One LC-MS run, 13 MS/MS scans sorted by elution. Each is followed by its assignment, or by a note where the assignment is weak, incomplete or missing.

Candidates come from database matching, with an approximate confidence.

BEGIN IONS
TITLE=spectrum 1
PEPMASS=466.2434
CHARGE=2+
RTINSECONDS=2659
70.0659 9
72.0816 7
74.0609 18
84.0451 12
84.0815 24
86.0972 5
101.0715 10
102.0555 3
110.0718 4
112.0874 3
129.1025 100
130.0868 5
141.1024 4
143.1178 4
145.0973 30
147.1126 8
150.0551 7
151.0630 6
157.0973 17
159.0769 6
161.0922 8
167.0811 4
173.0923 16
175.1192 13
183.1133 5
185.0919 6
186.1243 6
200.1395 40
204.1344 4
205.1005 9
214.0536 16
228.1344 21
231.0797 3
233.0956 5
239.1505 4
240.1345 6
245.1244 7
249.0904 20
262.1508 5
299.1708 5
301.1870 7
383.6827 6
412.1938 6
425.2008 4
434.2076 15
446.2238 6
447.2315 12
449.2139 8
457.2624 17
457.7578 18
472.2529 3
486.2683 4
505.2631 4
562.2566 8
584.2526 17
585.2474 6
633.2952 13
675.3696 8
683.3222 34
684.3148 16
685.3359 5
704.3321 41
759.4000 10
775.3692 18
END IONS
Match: not identified

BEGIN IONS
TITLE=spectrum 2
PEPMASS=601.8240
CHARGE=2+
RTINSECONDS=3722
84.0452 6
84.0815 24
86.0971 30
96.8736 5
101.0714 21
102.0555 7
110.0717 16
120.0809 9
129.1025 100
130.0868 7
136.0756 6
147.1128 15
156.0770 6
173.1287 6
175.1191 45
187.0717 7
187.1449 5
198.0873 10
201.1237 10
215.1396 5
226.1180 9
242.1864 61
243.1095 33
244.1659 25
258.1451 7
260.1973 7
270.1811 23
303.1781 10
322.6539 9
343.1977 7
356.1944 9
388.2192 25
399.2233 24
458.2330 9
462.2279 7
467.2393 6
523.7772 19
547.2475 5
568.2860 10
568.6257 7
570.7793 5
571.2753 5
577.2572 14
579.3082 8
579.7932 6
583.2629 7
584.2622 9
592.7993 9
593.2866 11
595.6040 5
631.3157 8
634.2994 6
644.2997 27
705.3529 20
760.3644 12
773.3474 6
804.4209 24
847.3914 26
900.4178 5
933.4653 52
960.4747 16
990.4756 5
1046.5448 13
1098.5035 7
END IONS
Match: (+57.02)-VLEVKDEASR
Estimated confidence: high, 85%
Also possible: other (very low, 15%)
Annotated peaks: 84.0452 E-H2O immonium, 84.0815 K-NH3 immonium, 86.0971 L/I immonium, 102.0555 E immonium, 129.1025 a1, 175.1191 y1, 242.1864 a2, 270.1811 b2, 343.1977 int. VKD, 399.2233 b3, 458.2330 y8-H2O²⁺, 462.2279 y4, 467.2393 y8²⁺, 523.7772 y9²⁺, 577.2572 y5, 705.3529 y6, 804.4209 y7, 933.4653 y8, 1046.5448 y9

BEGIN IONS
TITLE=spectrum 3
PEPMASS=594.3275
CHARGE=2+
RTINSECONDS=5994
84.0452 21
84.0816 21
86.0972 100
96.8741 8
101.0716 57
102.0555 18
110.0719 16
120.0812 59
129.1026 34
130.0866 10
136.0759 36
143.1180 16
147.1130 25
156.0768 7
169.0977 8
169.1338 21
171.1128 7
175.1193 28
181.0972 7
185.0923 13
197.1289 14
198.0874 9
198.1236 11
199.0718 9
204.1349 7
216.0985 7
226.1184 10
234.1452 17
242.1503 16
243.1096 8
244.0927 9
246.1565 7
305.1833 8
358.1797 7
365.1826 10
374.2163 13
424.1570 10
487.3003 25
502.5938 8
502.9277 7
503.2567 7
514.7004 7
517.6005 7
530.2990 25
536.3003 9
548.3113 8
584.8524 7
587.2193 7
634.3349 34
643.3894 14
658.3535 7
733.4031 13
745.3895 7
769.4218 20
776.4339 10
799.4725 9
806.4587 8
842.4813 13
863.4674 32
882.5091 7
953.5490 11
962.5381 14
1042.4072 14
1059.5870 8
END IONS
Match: (+57.02)-APVSGAAM(+15.99)GLIK
Estimated confidence: low, 40%
Also possible: other (low, 60%)
Annotated peaks: 84.0816 K-NH3 immonium, 86.0972 L/I immonium, 101.0716 a1, 129.1026 y1-H2O, 130.0866 y1-NH3, 147.1130 y1, 198.0874 int. SGA-H2O, 198.1236 a2, 216.0985 int. SGA, 226.1184 b2, 530.2990 y11²⁺, 776.4339 y8, 799.4725 y9-CH4SO, 863.4674 y9, 962.5381 y10, 1059.5870 y11

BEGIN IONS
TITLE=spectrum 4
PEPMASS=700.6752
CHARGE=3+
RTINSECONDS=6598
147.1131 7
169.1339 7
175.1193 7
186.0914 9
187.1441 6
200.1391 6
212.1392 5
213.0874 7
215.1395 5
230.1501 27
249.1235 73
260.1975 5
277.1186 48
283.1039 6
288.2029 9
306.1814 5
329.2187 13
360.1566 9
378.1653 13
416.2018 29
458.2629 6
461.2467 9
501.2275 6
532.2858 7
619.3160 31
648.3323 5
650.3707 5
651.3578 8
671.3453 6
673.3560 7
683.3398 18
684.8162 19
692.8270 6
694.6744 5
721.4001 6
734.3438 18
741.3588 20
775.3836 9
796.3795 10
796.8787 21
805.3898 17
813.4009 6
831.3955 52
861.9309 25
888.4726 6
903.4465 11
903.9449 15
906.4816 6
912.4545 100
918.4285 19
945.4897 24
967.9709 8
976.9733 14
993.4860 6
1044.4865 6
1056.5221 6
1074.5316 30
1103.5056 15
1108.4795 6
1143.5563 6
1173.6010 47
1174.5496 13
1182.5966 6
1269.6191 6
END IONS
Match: FETLQLH(+57.02)AGQSPDSATNAR
Estimated confidence: high, 90%
Also possible: none in contention
Annotated peaks: 175.1193 y1, 187.1441 int. TL-CO, 213.0874 int. PD, 215.1395 int. TL, 249.1235 a2, 277.1186 b2, 360.1566 b3-H2O, 378.1653 b3, 416.2018 y8²⁺, 461.2467 y4, 532.2858 y5, 619.3160 b5, 684.8162 y13²⁺, 694.6744 precursor-H2O³⁺, 734.3438 y7, 741.3588 b13²⁺, 796.3795 y15-H2O²⁺, 796.8787 y15-NH3²⁺, 805.3898 y15²⁺, 831.3955 y8, 861.9309 y16²⁺, 903.4465 y17-H2O²⁺, 903.9449 y17-NH3²⁺, 912.4545 y17²⁺, 918.4285 y9, 967.9709 y18-H2O²⁺, 976.9733 y18²⁺, 1103.5056 y11, 1174.5496 y12, 1182.5966 b10, 1269.6191 b11

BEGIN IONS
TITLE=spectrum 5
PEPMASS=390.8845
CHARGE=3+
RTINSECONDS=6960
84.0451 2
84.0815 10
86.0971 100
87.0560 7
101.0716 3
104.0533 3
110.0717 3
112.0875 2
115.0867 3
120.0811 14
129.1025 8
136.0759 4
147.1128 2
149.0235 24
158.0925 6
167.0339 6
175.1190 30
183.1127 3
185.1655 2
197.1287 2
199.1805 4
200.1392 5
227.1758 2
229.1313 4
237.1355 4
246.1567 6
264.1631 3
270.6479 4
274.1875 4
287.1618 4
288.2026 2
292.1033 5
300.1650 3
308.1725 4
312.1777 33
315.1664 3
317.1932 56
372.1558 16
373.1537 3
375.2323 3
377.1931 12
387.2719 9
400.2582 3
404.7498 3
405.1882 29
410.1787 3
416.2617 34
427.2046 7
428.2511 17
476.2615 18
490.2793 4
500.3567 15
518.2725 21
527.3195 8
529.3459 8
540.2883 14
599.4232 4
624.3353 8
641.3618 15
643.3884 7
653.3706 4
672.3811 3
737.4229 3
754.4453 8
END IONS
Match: HN(-17.03)GILILDHR
Estimated confidence: moderate, 70%
Also possible: other (very low, 30%)
Annotated peaks: 86.0971 L/I immonium, 110.0717 H immonium, 112.0875 R-NH3 immonium, 158.0925 y1-NH3, 175.1190 y1, 270.6479 y4²⁺, 292.1033 b3, 312.1777 y2, 377.1931 a4, 405.1882 b4, 410.1787 y3-NH3, 427.2046 y3, 490.2793 a5, 518.2725 b5, 540.2883 y4, 653.3706 y5

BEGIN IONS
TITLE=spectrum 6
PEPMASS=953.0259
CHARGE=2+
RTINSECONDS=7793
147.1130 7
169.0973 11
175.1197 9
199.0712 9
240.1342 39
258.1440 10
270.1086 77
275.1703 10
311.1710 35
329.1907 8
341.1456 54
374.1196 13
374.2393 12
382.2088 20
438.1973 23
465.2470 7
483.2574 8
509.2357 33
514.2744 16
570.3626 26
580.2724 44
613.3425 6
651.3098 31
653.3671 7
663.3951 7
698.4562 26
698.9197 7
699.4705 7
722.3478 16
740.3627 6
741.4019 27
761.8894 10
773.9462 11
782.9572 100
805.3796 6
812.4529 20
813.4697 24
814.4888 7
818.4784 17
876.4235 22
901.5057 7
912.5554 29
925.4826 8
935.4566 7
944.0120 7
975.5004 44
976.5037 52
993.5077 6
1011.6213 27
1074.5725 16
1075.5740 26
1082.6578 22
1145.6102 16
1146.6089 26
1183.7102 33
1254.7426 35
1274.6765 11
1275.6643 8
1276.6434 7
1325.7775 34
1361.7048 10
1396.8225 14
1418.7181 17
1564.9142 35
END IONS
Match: TN(-17.03)AAPAAAATAVVDKPVVQK
Estimated confidence: moderate, 75%
Also possible: other (very low, 25%)
Annotated peaks: 147.1130 y1, 169.0973 int. AP, 199.0712 b2, 240.1342 int. AAP, 258.1440 y2-NH3, 270.1086 b3, 275.1703 y2, 311.1710 int. AAPA, 341.1456 b4, 374.2393 y3, 382.2088 int. PAAAA, 438.1973 b5, 483.2574 int. PAAAAT, 509.2357 b6, 570.3626 y5, 580.2724 b7, 651.3098 b8, 663.3951 y13²⁺, 698.4562 y6, 698.9197 y14²⁺, 722.3478 b9, 773.9462 y16-H2O²⁺, 782.9572 y16²⁺, 805.3796 b10-H2O, 818.4784 y17²⁺, 876.4235 b11-H2O, 912.5554 y8, 944.0120 precursor-H2O²⁺, 975.5004 b12-H2O, 976.5037 b12-H2O isotope, 993.5077 b12, 1011.6213 y9, 1082.6578 y10, 1183.7102 y11, 1254.7426 y12, 1325.7775 y13, 1396.8225 y14, 1564.9142 y16

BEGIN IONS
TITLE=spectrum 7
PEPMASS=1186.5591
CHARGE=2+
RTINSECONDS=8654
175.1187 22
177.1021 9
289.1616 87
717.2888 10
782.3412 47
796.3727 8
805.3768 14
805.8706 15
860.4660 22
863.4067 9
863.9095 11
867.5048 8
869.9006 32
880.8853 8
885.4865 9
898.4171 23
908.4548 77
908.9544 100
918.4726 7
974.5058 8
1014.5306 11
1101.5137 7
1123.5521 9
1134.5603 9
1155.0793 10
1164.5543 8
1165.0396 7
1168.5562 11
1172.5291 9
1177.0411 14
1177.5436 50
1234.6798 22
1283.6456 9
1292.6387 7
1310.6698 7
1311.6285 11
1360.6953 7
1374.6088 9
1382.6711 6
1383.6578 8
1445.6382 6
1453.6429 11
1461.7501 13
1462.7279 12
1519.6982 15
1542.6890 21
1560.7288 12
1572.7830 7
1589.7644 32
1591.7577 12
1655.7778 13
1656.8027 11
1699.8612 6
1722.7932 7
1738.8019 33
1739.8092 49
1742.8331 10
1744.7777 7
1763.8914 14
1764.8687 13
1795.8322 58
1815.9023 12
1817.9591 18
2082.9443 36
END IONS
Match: GILGYEERPLVSC(+57.02)DYTNDNR as its M+1 isotope
Estimated confidence: high, 90%
Also possible: none in contention
Annotated peaks: 175.1187 y1, 289.1616 y2, 782.3412 y6, 796.3727 y13-H2O²⁺, 805.3768 y13²⁺, 869.9006 y14²⁺, 918.4726 b8, 1177.0411 precursor-H2O²⁺, 1177.5436 precursor-NH3²⁺, 1453.6429 y12, 1589.7644 b14, 1591.7577 y13-H2O, 1738.8019 y14, 1739.8092 y14 isotope, 2082.9443 b18

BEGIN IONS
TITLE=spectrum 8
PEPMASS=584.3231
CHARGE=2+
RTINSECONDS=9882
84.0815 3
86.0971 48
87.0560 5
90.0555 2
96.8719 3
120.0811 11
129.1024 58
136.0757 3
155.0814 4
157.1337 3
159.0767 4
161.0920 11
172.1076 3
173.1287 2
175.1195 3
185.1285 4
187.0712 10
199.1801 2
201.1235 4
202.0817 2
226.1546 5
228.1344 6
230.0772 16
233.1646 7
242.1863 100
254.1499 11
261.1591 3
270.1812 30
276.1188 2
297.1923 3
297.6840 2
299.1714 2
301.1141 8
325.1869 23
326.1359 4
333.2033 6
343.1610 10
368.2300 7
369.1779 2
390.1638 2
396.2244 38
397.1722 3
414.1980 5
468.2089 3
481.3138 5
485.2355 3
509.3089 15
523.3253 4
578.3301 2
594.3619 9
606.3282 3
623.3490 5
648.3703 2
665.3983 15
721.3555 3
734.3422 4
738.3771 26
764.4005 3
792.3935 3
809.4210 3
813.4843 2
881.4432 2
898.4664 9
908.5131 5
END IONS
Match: (+57.02)-VLPGVAALNDAA
Estimated confidence: moderate, 65%
Also possible: other (very low, 35%)
Annotated peaks: 86.0971 L/I immonium, 87.0560 N immonium, 90.0555 y1, 129.1024 a1, 155.0814 int. PG, 157.1337 int. AL-CO, 159.0767 int. DA-CO, 161.0920 y2, 185.1285 int. AL, 187.0712 int. DA, 202.0817 int. ND-CO, 228.1344 int. LN, 230.0772 int. ND, 242.1863 a2, 254.1499 int. PGV, 270.1812 b2, 276.1188 y3, 299.1714 int. ALN, 301.1141 int. NDA, 325.1869 int. PGVA, 343.1610 int. LND, 390.1638 y4, 396.2244 int. PGVAA, 414.1980 int. ALND, 485.2355 y5-H2O, 509.3089 int. PGVAAL, 523.3253 b5, 594.3619 b6, 665.3983 b7, 881.4432 y10-NH3, 898.4664 y10

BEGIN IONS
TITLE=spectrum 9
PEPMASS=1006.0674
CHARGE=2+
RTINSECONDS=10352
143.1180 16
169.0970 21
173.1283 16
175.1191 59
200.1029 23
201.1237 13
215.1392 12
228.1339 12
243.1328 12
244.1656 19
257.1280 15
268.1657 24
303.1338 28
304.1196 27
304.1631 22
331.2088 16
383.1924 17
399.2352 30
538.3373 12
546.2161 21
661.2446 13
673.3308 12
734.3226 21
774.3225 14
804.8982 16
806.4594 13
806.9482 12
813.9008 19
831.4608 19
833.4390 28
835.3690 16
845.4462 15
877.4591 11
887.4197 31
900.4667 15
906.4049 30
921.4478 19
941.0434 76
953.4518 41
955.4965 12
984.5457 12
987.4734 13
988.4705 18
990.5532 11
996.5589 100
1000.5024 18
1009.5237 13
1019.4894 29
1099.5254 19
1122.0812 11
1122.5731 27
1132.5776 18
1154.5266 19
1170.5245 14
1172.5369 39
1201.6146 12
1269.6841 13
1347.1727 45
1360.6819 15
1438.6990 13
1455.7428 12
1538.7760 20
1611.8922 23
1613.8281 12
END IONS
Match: ELRPGSC(+57.02)VGLVSISPGILR as its M+1 isotope
Estimated confidence: low, 55%
Also possible: other (low, 45%)
Annotated peaks: 175.1191 y1, 215.1392 a2, 243.1328 b2, 268.1657 int. PGI, 399.2352 b3, 538.3373 y5-NH3, 806.4594 y16²⁺, 941.0434 y18²⁺, 996.5589 precursor-H2O²⁺, 1611.8922 y16

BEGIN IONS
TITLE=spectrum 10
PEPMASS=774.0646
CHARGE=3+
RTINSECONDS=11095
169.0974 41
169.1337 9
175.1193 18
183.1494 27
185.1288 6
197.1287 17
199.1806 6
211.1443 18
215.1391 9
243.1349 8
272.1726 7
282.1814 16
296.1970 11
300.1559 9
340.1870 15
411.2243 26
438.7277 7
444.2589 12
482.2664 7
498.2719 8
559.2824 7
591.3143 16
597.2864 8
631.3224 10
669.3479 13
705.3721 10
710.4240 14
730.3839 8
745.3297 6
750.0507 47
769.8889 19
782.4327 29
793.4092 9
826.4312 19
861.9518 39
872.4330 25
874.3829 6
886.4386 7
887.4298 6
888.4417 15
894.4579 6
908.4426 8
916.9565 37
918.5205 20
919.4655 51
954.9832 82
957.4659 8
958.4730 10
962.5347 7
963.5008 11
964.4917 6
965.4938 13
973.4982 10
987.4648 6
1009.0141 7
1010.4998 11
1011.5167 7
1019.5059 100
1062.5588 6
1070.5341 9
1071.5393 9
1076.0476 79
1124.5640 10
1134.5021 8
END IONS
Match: APLEADAIELDRQDLPNPWR as its M+1 isotope
Estimated confidence: very high, 99%
Also possible: none in contention
Annotated peaks: 169.0974 b2, 175.1193 y1, 183.1494 int. PL-CO, 185.1288 int. AI, 211.1443 int. PL, 215.1391 int. LE-CO, 243.1349 int. LE, 282.1814 b3, 300.1559 int. DAI, 340.1870 int. PLE, 411.2243 b4, 482.2664 b5, 591.3143 y9²⁺, 597.2864 b6, 669.3479 y5, 705.3721 y11²⁺, 750.0507 y19³⁺, 769.8889 y12²⁺, 782.4327 y6, 826.4312 y13²⁺, 861.9518 y14²⁺, 919.4655 y15²⁺, 954.9832 y16²⁺, 1010.4998 y17-H2O²⁺, 1019.5059 y17²⁺, 1076.0476 y18²⁺, 1124.5640 y19²⁺

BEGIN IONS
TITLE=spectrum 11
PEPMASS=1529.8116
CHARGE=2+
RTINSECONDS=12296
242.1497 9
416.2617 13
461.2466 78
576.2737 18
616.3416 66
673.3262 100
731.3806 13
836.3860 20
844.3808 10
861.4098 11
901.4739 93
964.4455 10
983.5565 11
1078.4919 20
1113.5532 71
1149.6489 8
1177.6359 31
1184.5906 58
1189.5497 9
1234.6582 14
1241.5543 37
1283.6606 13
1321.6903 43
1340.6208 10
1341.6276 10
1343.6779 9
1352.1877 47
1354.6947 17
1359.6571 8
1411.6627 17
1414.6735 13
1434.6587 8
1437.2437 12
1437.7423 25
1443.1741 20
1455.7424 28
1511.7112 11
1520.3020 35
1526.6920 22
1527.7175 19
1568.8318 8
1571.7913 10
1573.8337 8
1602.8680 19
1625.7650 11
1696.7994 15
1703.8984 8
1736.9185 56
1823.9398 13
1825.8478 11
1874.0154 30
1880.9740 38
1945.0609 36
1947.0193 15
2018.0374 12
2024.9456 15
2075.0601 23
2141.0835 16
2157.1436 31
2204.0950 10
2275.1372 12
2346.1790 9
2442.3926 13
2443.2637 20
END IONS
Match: AIGLPLFAAEGHGSPAITAVAPDGIDAEQLR as its M+1 isotope
Estimated confidence: very high, 99%
Also possible: none in contention
Annotated peaks: 242.1497 b3, 416.2617 y3, 616.3416 y5, 901.4739 y8, 983.5565 b10, 1113.5532 y10, 1149.6489 a12, 1177.6359 b12, 1184.5906 y11, 1234.6582 b13, 1283.6606 y12, 1321.6903 b14, 1343.6779 y27-NH3²⁺, 1352.1877 y27²⁺, 1354.6947 y13, 1437.2437 y29²⁺, 1437.7423 y14-H2O, 1455.7424 y14, 1520.3020 precursor-H2O²⁺, 1568.8318 y15, 1602.8680 b17, 1703.8984 b18, 1736.9185 y17, 1823.9398 y18, 1874.0154 b20, 1880.9740 y19, 1945.0609 b21, 2018.0374 y20, 2075.0601 y21, 2157.1436 b23, 2204.0950 y22, 2275.1372 y23, 2346.1790 y24

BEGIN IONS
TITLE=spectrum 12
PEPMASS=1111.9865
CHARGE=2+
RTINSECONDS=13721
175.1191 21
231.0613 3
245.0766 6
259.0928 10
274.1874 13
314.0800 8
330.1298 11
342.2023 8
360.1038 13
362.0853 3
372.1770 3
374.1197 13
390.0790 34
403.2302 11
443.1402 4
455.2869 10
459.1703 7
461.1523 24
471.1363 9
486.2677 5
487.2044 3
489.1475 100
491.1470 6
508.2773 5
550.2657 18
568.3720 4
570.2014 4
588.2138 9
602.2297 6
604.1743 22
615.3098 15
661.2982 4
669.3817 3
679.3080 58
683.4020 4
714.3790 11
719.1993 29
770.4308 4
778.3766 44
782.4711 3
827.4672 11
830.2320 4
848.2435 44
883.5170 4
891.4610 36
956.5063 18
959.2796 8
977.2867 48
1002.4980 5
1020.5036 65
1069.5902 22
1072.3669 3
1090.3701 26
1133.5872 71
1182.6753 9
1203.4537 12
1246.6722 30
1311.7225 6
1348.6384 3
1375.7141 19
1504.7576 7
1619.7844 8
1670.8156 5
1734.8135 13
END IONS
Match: C(+39.99)DMVDDEEIIELVEM(+15.99)EVR
Estimated confidence: moderate, 70%
Also possible: other (very low, 30%)
Annotated peaks: 175.1191 y1, 231.0613 int. DD, 245.0766 int. DE, 259.0928 int. EE, 274.1874 y2, 330.1298 int. VDD, 342.2023 int. ELV, 360.1038 int. DDE, 362.0853 a3, 372.1770 int. EEI, 374.1197 int. DEE, 390.0790 b3, 403.2302 y3, 455.2869 int. IELV, 459.1703 int. VDDE, 461.1523 a4, 471.1363 b4-H2O, 486.2677 y4-CH4SO, 487.2044 int. DEEI, 489.1475 b4, 550.2657 y4, 604.1743 b5, 615.3098 y5-CH4SO, 661.2982 y5-H2O, 679.3080 y5, 714.3790 y6-CH4SO, 719.1993 b6, 778.3766 y6, 827.4672 y7-CH4SO, 830.2320 b7-H2O, 848.2435 b7, 891.4610 y7, 956.5063 y8-CH4SO, 959.2796 b8-H2O, 977.2867 b8, 1002.4980 y8-H2O, 1020.5036 y8, 1069.5902 y9-CH4SO, 1072.3669 b9-H2O, 1090.3701 b9, 1133.5872 y9, 1182.6753 y10-CH4SO, 1203.4537 b10, 1246.6722 y10, 1311.7225 y11-CH4SO, 1375.7141 y11, 1504.7576 y12, 1619.7844 y13, 1670.8156 y14-CH4SO, 1734.8135 y14

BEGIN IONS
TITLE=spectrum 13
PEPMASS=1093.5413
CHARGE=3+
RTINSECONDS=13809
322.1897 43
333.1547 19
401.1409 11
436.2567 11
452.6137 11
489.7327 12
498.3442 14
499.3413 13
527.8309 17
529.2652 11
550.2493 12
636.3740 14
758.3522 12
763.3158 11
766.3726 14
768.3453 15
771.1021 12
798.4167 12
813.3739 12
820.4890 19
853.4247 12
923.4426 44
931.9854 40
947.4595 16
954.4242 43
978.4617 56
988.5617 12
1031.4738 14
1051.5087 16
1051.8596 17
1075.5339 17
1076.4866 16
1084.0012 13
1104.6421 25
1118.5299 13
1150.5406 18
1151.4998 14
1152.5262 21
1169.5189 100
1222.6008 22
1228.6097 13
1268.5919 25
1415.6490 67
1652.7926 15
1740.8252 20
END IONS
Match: GPAPLSLALANVSVEN(+0.98)DNVFVSQWTETDFR as its M+1 isotope
Estimated confidence: low, 60%
Also possible: GPAPLSLALANVSVENDN(+0.98)VFVSQWTETDFR as its M+1 isotope (very low, 25%); other (very low, 15%)
Annotated peaks for the first candidate: 322.1897 y2, 436.2567 b5, 636.3740 b7, 768.3453 y6, 820.4890 b9, 954.4242 y7, 988.5617 b11-NH3, 1104.6421 b12, 1151.4998 y9-H2O, 1169.5189 y9, 1268.5919 y10, 1415.6490 y11

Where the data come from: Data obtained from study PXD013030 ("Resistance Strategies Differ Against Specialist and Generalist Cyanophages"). Experimental condition: organism: Synechococcus; treatment: cyanophage infection. Protein digestion was performed with trypsin. These are HCD spectra acquired on Q Exactive.